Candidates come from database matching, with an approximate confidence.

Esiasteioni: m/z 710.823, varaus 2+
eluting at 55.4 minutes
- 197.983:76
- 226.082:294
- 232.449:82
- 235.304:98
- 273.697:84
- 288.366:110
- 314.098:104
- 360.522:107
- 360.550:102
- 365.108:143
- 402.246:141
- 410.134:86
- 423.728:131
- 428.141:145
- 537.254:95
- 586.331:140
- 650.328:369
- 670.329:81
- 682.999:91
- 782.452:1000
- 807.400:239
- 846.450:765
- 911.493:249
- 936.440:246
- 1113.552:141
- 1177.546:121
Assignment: ENSDEPVTM[+15.9949]INR - probable
Modifications: oxidation on M9 | Calculated monoisotopic mass: 1419.6300 Da | Matched intensity: 71% | Bond coverage: 4 of 11 | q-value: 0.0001 | From protein: Bacillithiol biosynthesis deacetylase BshB1 (CT1419, H2VFJ3) | Position in protein: 194-205 | Residues whose order the peaks leave open: E1-N2, S3-E5, P6-V7, T8-M9, I10-R12
Peak labels:
402.25 → y3+
650.33 → y5+
846.45 → y7+
423.73 → y7++
1177.55 → y10+
586.33 → y5-CH4SO+
782.45 → y7-CH4SO+
911.49 → y8-CH4SO+
537.25 → y9-NH3++
1113.55 → y10-CH4SO+
226.08 → b2-H2O+
314.10 → b3-NH3+
428.14 → b4-H2O+

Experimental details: The analysed material came from Chlorobaculum tepidum TLS. Sample conditions: material: whole cell lysate; time: 20 hours post incubation. enzyme=trypsin. Ions fragmented via HCD.